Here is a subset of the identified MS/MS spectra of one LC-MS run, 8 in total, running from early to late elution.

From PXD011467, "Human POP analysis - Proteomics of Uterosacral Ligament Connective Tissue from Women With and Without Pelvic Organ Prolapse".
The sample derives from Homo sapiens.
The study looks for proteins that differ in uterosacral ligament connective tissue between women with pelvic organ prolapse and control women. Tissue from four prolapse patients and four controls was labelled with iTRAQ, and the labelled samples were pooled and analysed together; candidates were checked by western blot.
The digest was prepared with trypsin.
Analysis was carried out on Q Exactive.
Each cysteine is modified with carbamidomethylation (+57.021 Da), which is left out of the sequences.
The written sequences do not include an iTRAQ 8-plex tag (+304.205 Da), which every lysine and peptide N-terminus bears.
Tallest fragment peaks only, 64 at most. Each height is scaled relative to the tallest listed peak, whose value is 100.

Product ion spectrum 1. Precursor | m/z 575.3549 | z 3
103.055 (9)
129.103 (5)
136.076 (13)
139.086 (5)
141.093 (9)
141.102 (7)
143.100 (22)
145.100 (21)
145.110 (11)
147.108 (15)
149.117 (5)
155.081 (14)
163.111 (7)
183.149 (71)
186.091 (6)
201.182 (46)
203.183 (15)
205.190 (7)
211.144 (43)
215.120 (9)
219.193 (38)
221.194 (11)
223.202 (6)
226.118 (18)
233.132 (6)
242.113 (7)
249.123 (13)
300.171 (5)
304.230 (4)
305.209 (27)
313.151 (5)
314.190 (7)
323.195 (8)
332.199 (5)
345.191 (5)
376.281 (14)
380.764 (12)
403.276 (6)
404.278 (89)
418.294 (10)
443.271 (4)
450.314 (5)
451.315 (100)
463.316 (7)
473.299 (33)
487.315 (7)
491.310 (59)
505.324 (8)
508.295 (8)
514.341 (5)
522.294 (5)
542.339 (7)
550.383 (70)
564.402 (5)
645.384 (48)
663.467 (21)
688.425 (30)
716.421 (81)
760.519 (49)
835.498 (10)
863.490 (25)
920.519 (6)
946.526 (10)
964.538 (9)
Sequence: VSPGAFTPLVK [high]
Molecular formula: C67[13C]14H134N18[15N]2O20 | Monoisotopic mass: 1723.0494 Da | Cleavages seen: 9 of 10 | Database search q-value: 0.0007 | Order taken from the database: P3-G4
Fragment annotation:
103.055 (9) "?"
129.103 (5) "?"
136.076 (13) "?"
139.086 (5) "?"
141.093 (9) "?"
141.102 (7) "?"
143.100 (22) "?"
145.100 (21) "?"
145.110 (11) "?"
147.108 (15) "?"
149.117 (5) "?"
155.081 (14) "PG internal"
163.111 (7) "?"
183.149 (71) "PL-CO internal"
186.091 (6) "?"
201.182 (46) "?"
203.183 (15) "?"
205.190 (7) "?"
211.144 (43) "PL internal"
215.120 (9) "?"
219.193 (38) "?"
221.194 (11) "?"
223.202 (6) "?"
226.118 (18) "PGA internal"
233.132 (6) "?"
242.113 (7) "SPG internal"
249.123 (13) "FT internal"
300.171 (5) "?"
304.230 (4) "?"
305.209 (27) "intact tag"
313.151 (5) "SPGA internal"
314.190 (7) "?"
323.195 (8) "?"
332.199 (5) "?"
345.191 (5) "?"
376.281 (14) "a1"
380.764 (12) "y4 2+"
403.276 (6) "?"
404.278 (89) "b1"
418.294 (10) "?"
443.271 (4) "?"
450.314 (5) "?"
451.315 (100) "y1"
463.316 (7) "a2"
473.299 (33) "b2-H2O"
487.315 (7) "?"
491.310 (59) "b2"
505.324 (8) "?"
508.295 (8) "?"
514.341 (5) "?"
522.294 (5) "?"
542.339 (7) "?"
550.383 (70) "y2"
564.402 (5) "?"
645.384 (48) "b4"
663.467 (21) "y3"
688.425 (30) "a5"
716.421 (81) "b5"
760.519 (49) "y4"
835.498 (10) "a6"
863.490 (25) "b6"
920.519 (6) "?"
946.526 (10) "b7-H2O"
964.538 (9) "b7"

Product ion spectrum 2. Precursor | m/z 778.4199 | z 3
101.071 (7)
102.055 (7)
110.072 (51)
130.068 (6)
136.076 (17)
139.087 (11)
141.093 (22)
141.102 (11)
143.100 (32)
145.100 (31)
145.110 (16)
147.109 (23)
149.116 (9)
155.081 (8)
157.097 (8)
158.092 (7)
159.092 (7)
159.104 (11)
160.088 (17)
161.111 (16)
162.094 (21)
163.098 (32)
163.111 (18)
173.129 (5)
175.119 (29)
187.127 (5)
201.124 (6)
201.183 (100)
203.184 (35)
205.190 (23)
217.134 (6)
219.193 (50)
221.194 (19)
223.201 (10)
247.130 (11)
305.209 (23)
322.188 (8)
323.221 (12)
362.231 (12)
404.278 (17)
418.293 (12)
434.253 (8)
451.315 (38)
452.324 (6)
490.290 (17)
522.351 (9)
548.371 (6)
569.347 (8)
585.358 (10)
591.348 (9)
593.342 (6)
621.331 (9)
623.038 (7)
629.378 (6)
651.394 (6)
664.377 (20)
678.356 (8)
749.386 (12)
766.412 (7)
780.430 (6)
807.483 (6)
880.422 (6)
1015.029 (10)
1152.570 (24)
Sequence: GQMQKPFEDASFALR [high]
Molecular formula: C90[13C]14H165N27[15N]2O29S | Monoisotopic mass: 2332.2459 Da | Cleavages seen: 8 of 14 | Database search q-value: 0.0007 | Order taken from the database: P6-D9, S11-L14
Fragment annotation:
101.071 (7) "imm(Q)"
102.055 (7) "imm(E)"
110.072 (51) "?"
130.068 (6) "?"
136.076 (17) "?"
139.087 (11) "?"
141.093 (22) "?"
141.102 (11) "?"
143.100 (32) "?"
145.100 (31) "?"
145.110 (16) "?"
147.109 (23) "?"
149.116 (9) "?"
155.081 (8) "?"
157.097 (8) "?"
158.092 (7) "y1-NH3"
159.092 (7) "?"
159.104 (11) "?"
160.088 (17) "?"
161.111 (16) "?"
162.094 (21) "?"
163.098 (32) "?"
163.111 (18) "?"
173.129 (5) "?"
175.119 (29) "y1"
187.127 (5) "?"
201.124 (6) "?"
201.183 (100) "?"
203.184 (35) "?"
205.190 (23) "?"
217.134 (6) "?"
219.193 (50) "?"
221.194 (19) "?"
223.201 (10) "?"
247.130 (11) "?"
305.209 (23) "intact tag"
322.188 (8) "?"
323.221 (12) "?"
362.231 (12) "b1"
404.278 (17) "?"
418.293 (12) "?"
434.253 (8) "?"
451.315 (38) "?"
452.324 (6) "?"
490.290 (17) "b2"
522.351 (9) "?"
548.371 (6) "?"
569.347 (8) "?"
585.358 (10) "?"
591.348 (9) "b5 2+"
593.342 (6) "y5"
621.331 (9) "b3"
623.038 (7) "?"
629.378 (6) "?"
651.394 (6) "?"
664.377 (20) "y6"
678.356 (8) "?"
749.386 (12) "b4"
766.412 (7) "?"
780.430 (6) "?"
807.483 (6) "?"
880.422 (6) "?"
1015.029 (10) "b13-NH3 2+"
1152.570 (24) "y10"

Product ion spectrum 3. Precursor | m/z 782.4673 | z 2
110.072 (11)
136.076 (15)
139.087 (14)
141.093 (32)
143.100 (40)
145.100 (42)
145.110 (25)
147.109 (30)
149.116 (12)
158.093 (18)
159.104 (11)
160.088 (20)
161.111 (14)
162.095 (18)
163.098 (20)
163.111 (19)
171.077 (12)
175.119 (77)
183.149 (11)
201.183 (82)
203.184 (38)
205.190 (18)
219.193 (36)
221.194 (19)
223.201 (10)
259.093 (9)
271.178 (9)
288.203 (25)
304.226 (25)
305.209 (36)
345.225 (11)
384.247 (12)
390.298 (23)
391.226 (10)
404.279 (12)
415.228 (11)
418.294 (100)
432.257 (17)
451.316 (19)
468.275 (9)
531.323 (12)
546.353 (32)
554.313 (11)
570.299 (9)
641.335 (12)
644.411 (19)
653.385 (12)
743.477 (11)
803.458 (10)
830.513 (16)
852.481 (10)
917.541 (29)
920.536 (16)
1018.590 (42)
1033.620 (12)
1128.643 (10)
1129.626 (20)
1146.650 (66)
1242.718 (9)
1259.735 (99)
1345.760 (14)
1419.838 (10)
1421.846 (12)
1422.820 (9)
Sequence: LQTSSVLVSGLR [high]
Molecular formula: C61[13C]7H122N19[15N]O21 | Monoisotopic mass: 1562.9299 Da | Cleavages seen: 11 of 11 | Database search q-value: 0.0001 | Order taken from the database: none
Fragment annotation:
110.072 (11) "?"
136.076 (15) "?"
139.087 (14) "?"
141.093 (32) "?"
143.100 (40) "?"
145.100 (42) "?"
145.110 (25) "?"
147.109 (30) "?"
149.116 (12) "?"
158.093 (18) "y1-NH3"
159.104 (11) "?"
160.088 (20) "?"
161.111 (14) "?"
162.095 (18) "?"
163.098 (20) "?"
163.111 (19) "?"
171.077 (12) "?"
175.119 (77) "y1"
183.149 (11) "?"
201.183 (82) "?"
203.184 (38) "?"
205.190 (18) "?"
219.193 (36) "?"
221.194 (19) "?"
223.201 (10) "?"
259.093 (9) "?"
271.178 (9) "y2-NH3"
288.203 (25) "y2"
304.226 (25) "?"
305.209 (36) "?"
345.225 (11) "y3"
384.247 (12) "?"
390.298 (23) "a1"
391.226 (10) "?"
404.279 (12) "?"
415.228 (11) "y4-NH3"
418.294 (100) "b1"
432.257 (17) "y4"
451.316 (19) "?"
468.275 (9) "?"
531.323 (12) "y5"
546.353 (32) "b2"
554.313 (11) "?"
570.299 (9) "?"
641.335 (12) "?"
644.411 (19) "y6"
653.385 (12) "?"
743.477 (11) "y7"
803.458 (10) "b5-H2O"
830.513 (16) "y8"
852.481 (10) "?"
917.541 (29) "y9"
920.536 (16) "b6"
1018.590 (42) "y10"
1033.620 (12) "b7"
1128.643 (10) "y11-H2O"
1129.626 (20) "y11-NH3"
1146.650 (66) "y11"
1242.718 (9) "?"
1259.735 (99) "?"
1345.760 (14) "?"
1419.838 (10) "?"
1421.846 (12) "?"
1422.820 (9) "?"

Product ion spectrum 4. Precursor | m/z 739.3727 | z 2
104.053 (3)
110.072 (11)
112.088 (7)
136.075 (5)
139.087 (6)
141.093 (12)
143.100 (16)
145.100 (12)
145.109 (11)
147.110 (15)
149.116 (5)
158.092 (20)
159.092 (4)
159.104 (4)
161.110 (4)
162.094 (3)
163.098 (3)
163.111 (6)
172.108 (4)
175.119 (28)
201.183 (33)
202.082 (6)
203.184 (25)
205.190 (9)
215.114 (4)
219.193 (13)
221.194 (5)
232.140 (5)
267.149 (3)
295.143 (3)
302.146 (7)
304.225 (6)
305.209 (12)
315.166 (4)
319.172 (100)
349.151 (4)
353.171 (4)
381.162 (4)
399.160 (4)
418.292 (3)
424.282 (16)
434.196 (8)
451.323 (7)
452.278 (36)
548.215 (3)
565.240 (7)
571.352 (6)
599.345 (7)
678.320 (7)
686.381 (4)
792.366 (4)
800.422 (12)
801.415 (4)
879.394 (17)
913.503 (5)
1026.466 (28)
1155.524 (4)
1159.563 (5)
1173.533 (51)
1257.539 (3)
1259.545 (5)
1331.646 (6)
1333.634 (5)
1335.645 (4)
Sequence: FFSNLMDSGR [high]
Molecular formula: C58[13C]7H100N17[15N]O19S | Monoisotopic mass: 1476.7338 Da | Cleavages seen: 9 of 9 | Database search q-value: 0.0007 | Order taken from the database: none
Fragment annotation:
104.053 (3) "imm(M)"
110.072 (11) "?"
112.088 (7) "imm(R-NH3)"
136.075 (5) "?"
139.087 (6) "?"
141.093 (12) "?"
143.100 (16) "?"
145.100 (12) "?"
145.109 (11) "?"
147.110 (15) "?"
149.116 (5) "?"
158.092 (20) "y1-NH3"
159.092 (4) "?"
159.104 (4) "?"
161.110 (4) "?"
162.094 (3) "?"
163.098 (3) "?"
163.111 (6) "?"
172.108 (4) "?"
175.119 (28) "y1"
201.183 (33) "?"
202.082 (6) "SN internal"
203.184 (25) "?"
205.190 (9) "?"
215.114 (4) "y2-NH3"
219.193 (13) "?"
221.194 (5) "?"
232.140 (5) "y2"
267.149 (3) "?"
295.143 (3) "?"
302.146 (7) "y3-NH3"
304.225 (6) "?"
305.209 (12) "intact tag"
315.166 (4) "SNL internal"
319.172 (100) "y3"
349.151 (4) "FSN internal"
353.171 (4) "?"
381.162 (4) "?"
399.160 (4) "?"
418.292 (3) "?"
424.282 (16) "a1"
434.196 (8) "y4"
451.323 (7) "?"
452.278 (36) "b1"
548.215 (3) "y5-NH3"
565.240 (7) "y5"
571.352 (6) "a2"
599.345 (7) "b2"
678.320 (7) "y6"
686.381 (4) "b3"
792.366 (4) "y7"
800.422 (12) "b4"
801.415 (4) "?"
879.394 (17) "y8"
913.503 (5) "b5"
1026.466 (28) "y9"
1155.524 (4) "?"
1159.563 (5) "b7"
1173.533 (51) "?"
1257.539 (3) "?"
1259.545 (5) "?"
1331.646 (6) "?"
1333.634 (5) "?"
1335.645 (4) "?"

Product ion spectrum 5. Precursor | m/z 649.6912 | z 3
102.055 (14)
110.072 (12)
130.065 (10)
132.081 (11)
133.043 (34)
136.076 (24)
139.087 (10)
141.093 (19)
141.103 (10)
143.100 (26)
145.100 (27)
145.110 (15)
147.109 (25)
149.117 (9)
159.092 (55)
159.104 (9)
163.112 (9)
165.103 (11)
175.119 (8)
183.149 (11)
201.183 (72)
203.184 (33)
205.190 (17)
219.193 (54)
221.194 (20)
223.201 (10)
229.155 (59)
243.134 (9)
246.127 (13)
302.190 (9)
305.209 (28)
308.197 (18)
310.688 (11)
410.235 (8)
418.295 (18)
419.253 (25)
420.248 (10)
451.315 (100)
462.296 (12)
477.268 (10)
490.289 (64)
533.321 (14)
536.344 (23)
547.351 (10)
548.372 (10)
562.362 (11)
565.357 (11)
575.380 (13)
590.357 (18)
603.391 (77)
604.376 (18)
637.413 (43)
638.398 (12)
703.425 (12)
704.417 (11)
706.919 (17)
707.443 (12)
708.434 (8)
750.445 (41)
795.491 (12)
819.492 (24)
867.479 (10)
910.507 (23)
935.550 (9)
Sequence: NALFCLESAWK [fairly high]
Molecular formula: C75[13C]14H139N21[15N]2O23S | Monoisotopic mass: 1946.0545 Da | Cleavages seen: 5 of 10 | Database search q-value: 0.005 | Order taken from the database: L3-F4, C5-S8, A9-W10
Fragment annotation:
102.055 (14) "imm(E)"
110.072 (12) "?"
130.065 (10) "?"
132.081 (11) "?"
133.043 (34) "imm(C(cam))"
136.076 (24) "?"
139.087 (10) "?"
141.093 (19) "?"
141.103 (10) "?"
143.100 (26) "?"
145.100 (27) "?"
145.110 (15) "?"
147.109 (25) "?"
149.117 (9) "?"
159.092 (55) "imm(W)"
159.104 (9) "?"
163.112 (9) "?"
165.103 (11) "?"
175.119 (8) "?"
183.149 (11) "?"
201.183 (72) "?"
203.184 (33) "?"
205.190 (17) "?"
219.193 (54) "?"
221.194 (20) "?"
223.201 (10) "?"
229.155 (59) "?"
243.134 (9) "?"
246.127 (13) "?"
302.190 (9) "?"
305.209 (28) "intact tag"
308.197 (18) "?"
310.688 (11) "y2-NH3 2+"
410.235 (8) "?"
418.295 (18) "?"
419.253 (25) "b1"
420.248 (10) "?"
451.315 (100) "y1"
462.296 (12) "a2"
477.268 (10) "?"
490.289 (64) "b2"
533.321 (14) "?"
536.344 (23) "?"
547.351 (10) "?"
548.372 (10) "?"
562.362 (11) "?"
565.357 (11) "?"
575.380 (13) "a3"
590.357 (18) "?"
603.391 (77) "?"
604.376 (18) "?"
637.413 (43) "?"
638.398 (12) "?"
703.425 (12) "?"
704.417 (11) "?"
706.919 (17) "?"
707.443 (12) "?"
708.434 (8) "y3"
750.445 (41) "b4"
795.491 (12) "?"
819.492 (24) "?"
867.479 (10) "?"
910.507 (23) "?"
935.550 (9) "?"

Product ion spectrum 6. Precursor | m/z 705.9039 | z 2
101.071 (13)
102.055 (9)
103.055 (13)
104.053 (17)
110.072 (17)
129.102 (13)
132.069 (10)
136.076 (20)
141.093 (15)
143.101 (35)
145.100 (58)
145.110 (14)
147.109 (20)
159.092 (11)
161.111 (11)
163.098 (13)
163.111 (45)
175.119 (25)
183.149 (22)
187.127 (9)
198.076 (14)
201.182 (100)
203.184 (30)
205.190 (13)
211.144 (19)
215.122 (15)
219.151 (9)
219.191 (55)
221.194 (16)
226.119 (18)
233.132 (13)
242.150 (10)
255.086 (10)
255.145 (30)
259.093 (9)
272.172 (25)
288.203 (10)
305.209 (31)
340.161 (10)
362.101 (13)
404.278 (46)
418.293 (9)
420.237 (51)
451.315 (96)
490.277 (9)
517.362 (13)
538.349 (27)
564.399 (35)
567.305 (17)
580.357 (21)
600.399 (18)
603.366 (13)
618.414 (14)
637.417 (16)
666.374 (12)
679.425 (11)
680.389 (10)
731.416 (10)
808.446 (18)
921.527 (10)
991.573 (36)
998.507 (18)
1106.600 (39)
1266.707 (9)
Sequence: DFLQLFAPR [high]
Molecular formula: C60[13C]7H103N16[15N]O16 | Monoisotopic mass: 1409.7974 Da | Cleavages seen: 7 of 8 | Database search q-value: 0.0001 | Order taken from the database: F6-A7
Fragment annotation:
101.071 (13) "imm(Q)"
102.055 (9) "?"
103.055 (13) "?"
104.053 (17) "?"
110.072 (17) "?"
129.102 (13) "?"
132.069 (10) "?"
136.076 (20) "?"
141.093 (15) "?"
143.101 (35) "?"
145.100 (58) "?"
145.110 (14) "?"
147.109 (20) "?"
159.092 (11) "?"
161.111 (11) "?"
163.098 (13) "?"
163.111 (45) "?"
175.119 (25) "y1"
183.149 (22) "?"
187.127 (9) "?"
198.076 (14) "?"
201.182 (100) "?"
203.184 (30) "?"
205.190 (13) "?"
211.144 (19) "?"
215.122 (15) "?"
219.151 (9) "?"
219.191 (55) "?"
221.194 (16) "?"
226.119 (18) "?"
233.132 (13) "?"
242.150 (10) "?"
255.086 (10) "?"
255.145 (30) "y2-NH3"
259.093 (9) "?"
272.172 (25) "y2"
288.203 (10) "?"
305.209 (31) "intact tag"
340.161 (10) "?"
362.101 (13) "?"
404.278 (46) "?"
418.293 (9) "?"
420.237 (51) "b1"
451.315 (96) "?"
490.277 (9) "y4"
517.362 (13) "?"
538.349 (27) "?"
564.399 (35) "?"
567.305 (17) "b2"
580.357 (21) "?"
600.399 (18) "?"
603.366 (13) "y5"
618.414 (14) "?"
637.417 (16) "?"
666.374 (12) "?"
679.425 (11) "?"
680.389 (10) "b3"
731.416 (10) "y6"
808.446 (18) "b4"
921.527 (10) "b5"
991.573 (36) "y8"
998.507 (18) "?"
1106.600 (39) "?"
1266.707 (9) "?"

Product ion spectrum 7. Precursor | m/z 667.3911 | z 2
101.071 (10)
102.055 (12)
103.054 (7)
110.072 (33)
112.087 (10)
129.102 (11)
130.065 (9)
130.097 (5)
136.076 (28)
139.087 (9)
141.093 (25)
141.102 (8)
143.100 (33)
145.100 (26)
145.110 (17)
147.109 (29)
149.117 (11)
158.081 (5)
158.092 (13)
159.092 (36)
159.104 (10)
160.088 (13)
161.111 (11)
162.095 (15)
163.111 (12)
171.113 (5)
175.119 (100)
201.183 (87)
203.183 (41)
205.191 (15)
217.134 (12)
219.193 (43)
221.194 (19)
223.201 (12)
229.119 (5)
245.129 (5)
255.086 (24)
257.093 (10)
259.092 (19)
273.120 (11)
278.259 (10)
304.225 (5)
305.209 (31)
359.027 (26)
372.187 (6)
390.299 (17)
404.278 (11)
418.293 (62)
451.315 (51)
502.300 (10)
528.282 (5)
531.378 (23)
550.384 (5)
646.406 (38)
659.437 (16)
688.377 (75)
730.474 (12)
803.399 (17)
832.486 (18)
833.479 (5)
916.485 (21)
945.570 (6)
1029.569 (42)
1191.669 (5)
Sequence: LLDWLVDR [high]
Molecular formula: C55[13C]7H100N15[15N]O16 | Monoisotopic mass: 1332.7708 Da | Cleavages seen: 6 of 7 | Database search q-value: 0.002 | Order taken from the database: V6-D7
Fragment annotation:
101.071 (10) "?"
102.055 (12) "?"
103.054 (7) "?"
110.072 (33) "?"
112.087 (10) "imm(R-NH3)"
129.102 (11) "?"
130.065 (9) "?"
130.097 (5) "?"
136.076 (28) "?"
139.087 (9) "?"
141.093 (25) "?"
141.102 (8) "?"
143.100 (33) "?"
145.100 (26) "?"
145.110 (17) "?"
147.109 (29) "?"
149.117 (11) "?"
158.081 (5) "?"
158.092 (13) "y1-NH3"
159.092 (36) "imm(W)"
159.104 (10) "?"
160.088 (13) "?"
161.111 (11) "?"
162.095 (15) "?"
163.111 (12) "?"
171.113 (5) "?"
175.119 (100) "y1"
201.183 (87) "?"
203.183 (41) "?"
205.191 (15) "?"
217.134 (12) "?"
219.193 (43) "?"
221.194 (19) "?"
223.201 (12) "?"
229.119 (5) "?"
245.129 (5) "?"
255.086 (24) "?"
257.093 (10) "?"
259.092 (19) "?"
273.120 (11) "y2-NH3"
278.259 (10) "?"
304.225 (5) "?"
305.209 (31) "?"
359.027 (26) "?"
372.187 (6) "y3-NH3"
390.299 (17) "a1"
404.278 (11) "?"
418.293 (62) "b1"
451.315 (51) "?"
502.300 (10) "y4"
528.282 (5) "LDWL internal"
531.378 (23) "b2"
550.384 (5) "?"
646.406 (38) "b3"
659.437 (16) "?"
688.377 (75) "y5"
730.474 (12) "?"
803.399 (17) "y6"
832.486 (18) "b4"
833.479 (5) "?"
916.485 (21) "y7"
945.570 (6) "b5"
1029.569 (42) "?"
1191.669 (5) "?"

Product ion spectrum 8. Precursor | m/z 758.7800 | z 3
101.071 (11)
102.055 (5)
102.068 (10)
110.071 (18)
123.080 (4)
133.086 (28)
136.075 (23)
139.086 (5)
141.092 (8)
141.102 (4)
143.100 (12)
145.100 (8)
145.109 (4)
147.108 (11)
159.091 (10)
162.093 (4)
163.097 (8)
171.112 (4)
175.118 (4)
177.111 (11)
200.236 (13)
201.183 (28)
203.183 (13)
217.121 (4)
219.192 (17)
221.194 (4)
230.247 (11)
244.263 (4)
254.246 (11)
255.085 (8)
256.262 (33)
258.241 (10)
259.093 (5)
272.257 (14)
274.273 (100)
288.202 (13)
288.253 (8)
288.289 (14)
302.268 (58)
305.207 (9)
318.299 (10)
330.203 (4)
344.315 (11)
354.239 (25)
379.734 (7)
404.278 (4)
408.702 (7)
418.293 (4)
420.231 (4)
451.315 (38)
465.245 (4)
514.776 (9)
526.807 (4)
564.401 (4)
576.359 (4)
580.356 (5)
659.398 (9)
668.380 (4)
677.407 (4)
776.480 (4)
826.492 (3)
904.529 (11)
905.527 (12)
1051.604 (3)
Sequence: SALTVQFVQGIFVEK [fairly high]
Molecular formula: C92[13C]14H172N24[15N]2O28 | Monoisotopic mass: 2273.3245 Da | Cleavages seen: 8 of 14 | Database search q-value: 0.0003 | Order taken from the database: S1-L3, V8-I11, F12-V13
Fragment annotation:
101.071 (11) "imm(Q)"
102.055 (5) "imm(E)"
102.068 (10) "?"
110.071 (18) "?"
123.080 (4) "?"
133.086 (28) "?"
136.075 (23) "?"
139.086 (5) "?"
141.092 (8) "?"
141.102 (4) "?"
143.100 (12) "?"
145.100 (8) "?"
145.109 (4) "?"
147.108 (11) "?"
159.091 (10) "?"
162.093 (4) "?"
163.097 (8) "?"
171.112 (4) "?"
175.118 (4) "?"
177.111 (11) "?"
200.236 (13) "?"
201.183 (28) "?"
203.183 (13) "?"
217.121 (4) "?"
219.192 (17) "?"
221.194 (4) "?"
230.247 (11) "?"
244.263 (4) "?"
254.246 (11) "?"
255.085 (8) "?"
256.262 (33) "?"
258.241 (10) "?"
259.093 (5) "?"
272.257 (14) "?"
274.273 (100) "?"
288.202 (13) "?"
288.253 (8) "?"
288.289 (14) "?"
302.268 (58) "?"
305.207 (9) "?"
318.299 (10) "?"
330.203 (4) "?"
344.315 (11) "?"
354.239 (25) "?"
379.734 (7) "?"
404.278 (4) "?"
408.702 (7) "?"
418.293 (4) "?"
420.231 (4) "?"
451.315 (38) "y1"
465.245 (4) "?"
514.776 (9) "?"
526.807 (4) "?"
564.401 (4) "?"
576.359 (4) "b3"
580.356 (5) "y2"
659.398 (9) "b4-H2O"
668.380 (4) "?"
677.407 (4) "b4"
776.480 (4) "b5"
826.492 (3) "y4"
904.529 (11) "b6"
905.527 (12) "b6 M+1"
1051.604 (3) "b7"